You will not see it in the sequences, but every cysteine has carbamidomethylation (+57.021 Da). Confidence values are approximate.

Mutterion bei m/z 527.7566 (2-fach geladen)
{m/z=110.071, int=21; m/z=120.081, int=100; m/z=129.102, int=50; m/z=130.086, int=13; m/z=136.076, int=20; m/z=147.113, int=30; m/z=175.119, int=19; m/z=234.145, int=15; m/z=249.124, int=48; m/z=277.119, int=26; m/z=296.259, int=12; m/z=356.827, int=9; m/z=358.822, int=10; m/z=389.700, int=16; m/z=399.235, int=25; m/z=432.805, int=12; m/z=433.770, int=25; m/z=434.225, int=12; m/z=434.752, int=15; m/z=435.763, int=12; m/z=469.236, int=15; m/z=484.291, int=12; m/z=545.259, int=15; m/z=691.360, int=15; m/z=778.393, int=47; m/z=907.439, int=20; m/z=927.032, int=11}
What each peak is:
147.113  y1
234.145  y2
434.225  y4
691.360  y6
778.393  y7
389.700  y7^2
907.439  y8
277.119  b2
129.102  y1-H2O
130.086  y1-NH3
545.259  y5-H2O
249.124  a2
120.081  imm F
Best match: FESKEEASK (confidence 99%)
Modified residues: none | Calculated mass: 1053.4979 Da | Bonds covered: 6 of 8 | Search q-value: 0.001 | Neutral mass: 1053.499 Da

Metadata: The sample was taken from Dehalobacter restrictus. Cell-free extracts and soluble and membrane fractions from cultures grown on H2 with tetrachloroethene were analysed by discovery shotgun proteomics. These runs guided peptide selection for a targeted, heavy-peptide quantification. Digestion enzyme: trypsin. Instrument: Orbitrap Exploris 480; fragmentation: HCD.